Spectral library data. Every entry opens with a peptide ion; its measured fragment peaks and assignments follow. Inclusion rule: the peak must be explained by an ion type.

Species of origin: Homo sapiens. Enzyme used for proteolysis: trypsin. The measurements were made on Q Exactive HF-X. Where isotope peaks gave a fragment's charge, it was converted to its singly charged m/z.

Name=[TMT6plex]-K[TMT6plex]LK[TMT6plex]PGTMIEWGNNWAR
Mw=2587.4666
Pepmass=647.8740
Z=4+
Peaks
(102.055,10) [imm. E]
(104.053,6) [imm. M]
(112.087,5) [imm. R-NH3]
(158.093,6) [y1-NH3]
(159.092,46) [imm. W]
(175.119,36) [y1]
(230.171,100) [whole tag]
(559.435,5) [a1]
(587.430,6) [b1]
(660.323,7) [y5]
(700.515,5) [b2]
(717.345,28) [y6]
(903.425,20) [y7]
(1029.779,11) [a3]
(1032.468,13) [y8]
(1057.773,27) [b3]
(1211.849,9) [b5]
(1284.901,32) [a6]
(1312.896,56) [b6]
(1415.943,44) [a7]
(1443.937,64) [b7]
(1529.028,13) [a8]
(1557.023,19) [b8]
(1686.063,30) [b9]
END
Assignment confidence: firm

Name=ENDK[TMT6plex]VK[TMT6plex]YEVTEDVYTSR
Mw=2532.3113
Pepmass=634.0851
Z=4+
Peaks
(102.055,18) [a1]
(136.076,54) [imm. Y]
(158.093,8) [y1-NH3]
(175.119,34) [y1]
(201.124,7) [int. VT]
(203.103,6) [int. TE-CO]
(226.083,9) [b2-H2O]
(230.171,100) [whole tag]
(231.098,7) [int. TE]
(245.125,8) [y2-NH3]
(262.152,7) [y2]
(265.120,10) [int. YT]
(293.114,9) [int. YE]
(341.110,11) [b3-H2O]
(346.126,9) [int. TED]
(346.173,6) [y3-NH3]
(363.200,20) [y3]
(457.335,5) [int. K[TMT6plex]V]
(526.264,47) [y4]
(625.333,31) [y5]
(650.374,5) [int. K[TMT6plex]YE]
(698.370,18) [b4-H2O]
(716.380,5) [b4]
(740.360,28) [y6]
(814.594,8) [int. K[TMT6plex]VK[TMT6plex]]
(869.404,13) [y7]
(929.621,5) [int. DK[TMT6plex]VK[TMT6plex]]
(970.451,18) [y8]
(1069.521,6) [y9]
(1144.714,7) [a6]
(1154.695,25) [b6-H2O]
(1172.709,28) [b6]
(1307.777,10) [a7]
(1317.761,6) [b7-H2O]
(1335.773,16) [b7]
(1436.821,12) [a8]
(1446.803,14) [b8-H2O]
(1464.816,39) [b8]
(1535.891,5) [a9]
(1563.887,7) [b9]
(1890.992,4) [b12-H2O]
(1909.005,16) [b12]
END
Assignment confidence: firm